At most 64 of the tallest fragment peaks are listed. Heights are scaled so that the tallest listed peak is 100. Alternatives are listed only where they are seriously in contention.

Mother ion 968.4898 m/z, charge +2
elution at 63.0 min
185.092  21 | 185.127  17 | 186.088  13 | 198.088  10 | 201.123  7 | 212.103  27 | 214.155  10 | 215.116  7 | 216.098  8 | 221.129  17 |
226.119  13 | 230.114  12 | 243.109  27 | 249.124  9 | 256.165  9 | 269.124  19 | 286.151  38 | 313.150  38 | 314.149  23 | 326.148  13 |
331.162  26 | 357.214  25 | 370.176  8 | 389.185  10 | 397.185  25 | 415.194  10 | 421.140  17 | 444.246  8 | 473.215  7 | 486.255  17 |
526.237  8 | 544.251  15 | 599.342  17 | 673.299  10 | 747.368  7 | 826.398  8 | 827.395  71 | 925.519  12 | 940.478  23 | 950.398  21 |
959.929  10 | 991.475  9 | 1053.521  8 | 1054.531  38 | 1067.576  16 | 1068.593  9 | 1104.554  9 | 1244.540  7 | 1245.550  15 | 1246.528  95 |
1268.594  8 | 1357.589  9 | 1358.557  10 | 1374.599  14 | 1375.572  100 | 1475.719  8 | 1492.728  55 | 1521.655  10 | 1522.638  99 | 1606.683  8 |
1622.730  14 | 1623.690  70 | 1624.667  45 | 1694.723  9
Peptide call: TTQIPQYLFEEGYTNK(+4.03)
Certainty: tentative
Precursor neutral mass: 1934.965 Da
Fragment ions: 185.092 = b2-H2O; 313.150 = b3-H2O; 331.162 = b3; 444.246 = b4; 991.475 = y8; 1104.554 = y9; 1492.728 = y12

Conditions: Taxonomy: Homo sapiens. The study asks how cells tolerate RNA damage caused by the chemotherapeutic nucleoside analogue azacytidine, and identifies RNF25 as a resistance factor and GCN1/GCN2 as mediators of the integrated stress response. Triple-SILAC-labelled HAP1 cells of different genotypes (control AAVS, RNF25, GCN1 or GCN2 knockout) were treated with cytidine or azacytidine for 4 hours. Labels were pooled, and ubiquitylome (diGly) and phosphoproteome enrichments were analysed. Conditions of this sample: strain: HAP1; material: cells; dose: 5 µM; time: 4 hours; extract: diGly (ubiquitin remnant) peptide enrichment. enzyme=trypsin. Instrument used: Q Exactive Plus. Fragmentation used: HCD.